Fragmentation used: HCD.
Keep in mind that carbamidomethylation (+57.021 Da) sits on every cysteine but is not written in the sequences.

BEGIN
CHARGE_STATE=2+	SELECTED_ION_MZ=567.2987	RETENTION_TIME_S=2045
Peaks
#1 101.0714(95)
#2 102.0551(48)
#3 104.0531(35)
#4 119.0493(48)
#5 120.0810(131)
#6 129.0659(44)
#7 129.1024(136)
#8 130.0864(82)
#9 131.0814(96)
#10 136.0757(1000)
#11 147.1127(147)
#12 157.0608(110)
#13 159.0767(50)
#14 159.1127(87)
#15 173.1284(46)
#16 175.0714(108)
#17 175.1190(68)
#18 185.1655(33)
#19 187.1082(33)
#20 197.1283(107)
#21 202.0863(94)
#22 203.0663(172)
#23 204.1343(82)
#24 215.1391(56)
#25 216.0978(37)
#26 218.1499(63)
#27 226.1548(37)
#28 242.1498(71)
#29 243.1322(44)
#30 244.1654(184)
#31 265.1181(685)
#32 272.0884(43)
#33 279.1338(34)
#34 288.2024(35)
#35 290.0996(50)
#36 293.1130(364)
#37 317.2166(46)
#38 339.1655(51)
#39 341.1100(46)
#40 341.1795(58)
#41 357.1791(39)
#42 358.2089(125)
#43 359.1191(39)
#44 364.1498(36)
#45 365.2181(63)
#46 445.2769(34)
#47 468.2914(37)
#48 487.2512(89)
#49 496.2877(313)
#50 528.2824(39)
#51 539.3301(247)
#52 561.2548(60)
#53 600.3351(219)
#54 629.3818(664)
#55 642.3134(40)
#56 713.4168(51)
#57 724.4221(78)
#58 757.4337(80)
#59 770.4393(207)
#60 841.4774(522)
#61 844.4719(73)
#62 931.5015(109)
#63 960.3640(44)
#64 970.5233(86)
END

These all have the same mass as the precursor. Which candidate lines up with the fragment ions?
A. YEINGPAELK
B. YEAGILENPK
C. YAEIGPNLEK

Answer: B
Tally of matched b and y ions: 4 for A, 11 for B and 5 for C.

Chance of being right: 90%
Annotated peaks: 101.0714 [internal AG-CO] | 102.0551 [immonium E] | 129.0659 [internal AG] | 129.1024 [y1-H2O] | 130.0864 [y1-NH3] | 136.0757 [immonium Y] | 147.1127 [y1] | 215.1391 [internal LE-CO] | 226.1548 [y2-H2O] | 242.1498 [internal AGI] | 243.1322 [internal LE] | 244.1654 [y2] | 265.1181 [a2] | 293.1130 [b2] | 339.1655 [internal LEN-H2O] | 341.1795 [y3-NH3] | 357.1791 [internal LEN] | 358.2089 [y3] | 364.1498 [b3] | 487.2512 [y4] | 600.3351 [y5] | 713.4168 [y6] | 770.4393 [y7] | 841.4774 [y8] | 970.5233 [y9]